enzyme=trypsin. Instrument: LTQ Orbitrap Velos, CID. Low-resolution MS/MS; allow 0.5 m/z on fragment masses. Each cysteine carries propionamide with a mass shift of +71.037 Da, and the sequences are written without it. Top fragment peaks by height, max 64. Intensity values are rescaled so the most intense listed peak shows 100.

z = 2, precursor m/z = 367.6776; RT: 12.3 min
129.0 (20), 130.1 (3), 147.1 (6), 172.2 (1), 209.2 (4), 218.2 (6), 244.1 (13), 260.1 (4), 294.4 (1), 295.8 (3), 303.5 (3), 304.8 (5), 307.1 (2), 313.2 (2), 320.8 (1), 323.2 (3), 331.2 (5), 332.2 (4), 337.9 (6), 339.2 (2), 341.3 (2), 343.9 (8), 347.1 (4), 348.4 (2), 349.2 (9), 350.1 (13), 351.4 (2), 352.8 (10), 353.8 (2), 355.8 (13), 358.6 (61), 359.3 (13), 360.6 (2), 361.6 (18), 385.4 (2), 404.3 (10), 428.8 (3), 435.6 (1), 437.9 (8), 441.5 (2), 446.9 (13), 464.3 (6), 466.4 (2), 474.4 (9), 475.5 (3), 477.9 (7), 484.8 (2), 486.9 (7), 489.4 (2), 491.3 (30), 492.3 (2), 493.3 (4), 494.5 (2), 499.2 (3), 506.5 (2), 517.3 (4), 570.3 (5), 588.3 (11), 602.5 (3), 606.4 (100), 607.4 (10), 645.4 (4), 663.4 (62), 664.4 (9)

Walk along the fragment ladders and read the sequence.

The neutral mass calculated from the precursor m/z 367.6776 and charge 2+ is 733.341 Da.

Beginning at water plus a proton (19.018), read the y ions from the C-terminus:
y2 218.2: +199.2 = a gap that fits A + K/Q (order open)
y3 404.3: +186.1 = W
y4 491.3: +87.0 = S
y5 606.4: +115.1 = D
y6 663.4: +57.0 = G
Mass difference, last y ion to MH+: 70.9 = A

Take a proton (1.007) as the start and read the b series from the N-terminus:
b? 129.0: +128.0 = a gap that fits K/Q, or A + G (order open)
b? 244.1: +115.1 = D
b? 331.2: +87.1 = S
b? 517.3: +186.1 = W
b? 588.3: +71.0 = A
Remainder from the last b ion to MH+ minus water: 128.0 = K/Q

We match the spectrum to AGDSWAK, calculated mass 733.340 Da. The steps do not tell K from Q, so the letters chosen there are not shown by the ladders.

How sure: almost certain, 99%
Annotated peaks: 606.4 [y5] | 663.4 [y6] | 358.6 [precursor-H2O 2+] | 491.3 [y4] | 129.0 [b2] | 244.1 [b3] | 588.3 [b6] | 404.3 [y3] | 607.4 [y5 iso1] | 664.4 [y6 iso1] | 474.4 [y4-NH3] | 218.2 [y2] | 331.2 [b4] | 570.3 [b6-H2O] | 645.4 [y6-H2O] | 517.3 [b5] | 499.2 [b5-H2O] | 475.5 [y4-NH3 iso1] | 492.3 [y4 iso1]